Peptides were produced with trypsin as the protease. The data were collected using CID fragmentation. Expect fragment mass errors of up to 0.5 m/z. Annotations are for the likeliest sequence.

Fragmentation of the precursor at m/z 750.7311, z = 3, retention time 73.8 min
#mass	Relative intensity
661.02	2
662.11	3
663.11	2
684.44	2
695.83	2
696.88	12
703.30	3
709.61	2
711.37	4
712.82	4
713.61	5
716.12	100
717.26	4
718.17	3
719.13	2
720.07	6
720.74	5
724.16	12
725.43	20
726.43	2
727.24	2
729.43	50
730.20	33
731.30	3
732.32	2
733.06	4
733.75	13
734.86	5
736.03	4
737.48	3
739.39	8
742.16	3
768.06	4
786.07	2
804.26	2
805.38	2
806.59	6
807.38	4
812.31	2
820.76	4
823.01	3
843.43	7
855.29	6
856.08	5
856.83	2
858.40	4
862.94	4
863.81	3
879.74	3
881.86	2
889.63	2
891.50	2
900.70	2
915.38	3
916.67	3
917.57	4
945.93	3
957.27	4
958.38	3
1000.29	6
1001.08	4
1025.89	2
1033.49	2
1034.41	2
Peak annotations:
- 729.43: b6
- 696.88: y12(2+)
- 724.16: b12(2+)
- 858.40: b7
Peptide: [Carbamidomethyl]-GHSNIYEVFLTQTVDTLKK
Reliability: doubtful, 35%
Alternative assignments: GH[Carbamidomethyl]SNIYEVFLTQTVDTLKK (doubtful, 5%)
Precursor neutral mass: 2249.171 Da